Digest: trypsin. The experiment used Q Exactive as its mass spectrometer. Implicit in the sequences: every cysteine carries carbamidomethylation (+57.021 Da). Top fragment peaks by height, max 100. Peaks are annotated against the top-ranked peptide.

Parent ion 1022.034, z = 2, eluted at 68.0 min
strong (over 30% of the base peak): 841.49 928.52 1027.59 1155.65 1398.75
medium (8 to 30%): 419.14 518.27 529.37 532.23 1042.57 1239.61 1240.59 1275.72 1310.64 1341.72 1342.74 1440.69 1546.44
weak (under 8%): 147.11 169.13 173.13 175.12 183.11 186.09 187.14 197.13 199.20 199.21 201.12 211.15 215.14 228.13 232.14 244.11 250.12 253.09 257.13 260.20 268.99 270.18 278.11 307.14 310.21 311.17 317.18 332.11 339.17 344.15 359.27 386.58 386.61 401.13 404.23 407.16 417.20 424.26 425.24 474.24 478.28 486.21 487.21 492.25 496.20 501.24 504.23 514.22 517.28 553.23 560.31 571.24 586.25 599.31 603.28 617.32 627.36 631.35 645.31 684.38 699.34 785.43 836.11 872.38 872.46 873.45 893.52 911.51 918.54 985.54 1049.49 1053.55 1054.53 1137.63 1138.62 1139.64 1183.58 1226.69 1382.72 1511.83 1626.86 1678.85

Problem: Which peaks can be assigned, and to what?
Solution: y(1) 175.12, y(2) 232.14, y(4) 404.23, y(5) 518.27, y(6) 631.35, y(8) 841.49, y(9) 928.52, y(10) 1027.59, y(11) 1155.65, y(12) 1341.72, y(13) 1398.75, y(14) 1511.83, y(15) 1626.86, b(2) 201.12, b(4) 417.20, b(5) 532.23, b(6) 645.31, y(5)-NH3 501.24, y(11)-H2O 1137.63, y(11)-NH3 1138.62, b(2)-H2O 183.11, b(5)-H2O 514.22, a(2) 173.13, a(5) 504.23, internal NA 186.09, internal PL 211.15, internal QV 228.13, internal GW 244.11, internal TDD 332.11, internal DDI 344.15, internal STDD 419.14, y(12) isotope 1342.74

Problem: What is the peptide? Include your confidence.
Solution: LSTDDIGWQVSPLINATGR (99%)

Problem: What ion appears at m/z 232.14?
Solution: At m/z 232.14: y(2), corresponding to the last 2 residues (GR), charge 1+.